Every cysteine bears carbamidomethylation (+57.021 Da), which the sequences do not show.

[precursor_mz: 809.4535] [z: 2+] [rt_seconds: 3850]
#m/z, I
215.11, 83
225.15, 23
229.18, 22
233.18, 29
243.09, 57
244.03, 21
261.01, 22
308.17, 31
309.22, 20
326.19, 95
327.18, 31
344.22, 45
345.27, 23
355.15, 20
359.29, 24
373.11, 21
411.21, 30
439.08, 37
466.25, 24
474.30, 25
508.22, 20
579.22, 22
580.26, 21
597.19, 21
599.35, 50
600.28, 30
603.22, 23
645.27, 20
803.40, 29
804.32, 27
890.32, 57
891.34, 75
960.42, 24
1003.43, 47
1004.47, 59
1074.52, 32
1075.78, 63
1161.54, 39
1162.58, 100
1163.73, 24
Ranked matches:
1. ELTLSALSSIEDLVK (prob. 99%)
PTMs: none; Elemental formula: C71H124N16O26; Matched intensity: 45%; Cleavages seen: 10 of 14; Protein: Plipastatin synthase subunit A (ppsA, P39845); Location: 2545-2559; Neutral mass: 1616.892 Da; Stretches of unproven order: E1-L2, S9-I10, L13-K15
Fragment matches: 215.11 = a2, 225.15 = b2-H2O, 229.18 = y2-NH3, 243.09 = b2, 326.19 = b3-H2O, 344.22 = b3, 359.29 = y3, 439.08 = b4-H2O, 474.30 = y4, 597.19 = b6-H2O, 603.22 = y5, 803.40 = y7, 890.32 = y8, 1003.43 = y9, 1074.52 = y10, 1161.54 = y11

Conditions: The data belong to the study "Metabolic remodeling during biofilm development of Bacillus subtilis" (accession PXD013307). The material is from Bacillus subtilis subsp. subtilis NCIB 3610 = ATCC 6051 = DSM 10. Sample conditions: strain: NCIB 3610; material: pellicle biofilm cells; time: 32 h. Proteins were digested with trypsin. Method used for fragmentation: HCD. Fragments were measured at unit resolution, so match them within 0.5 m/z.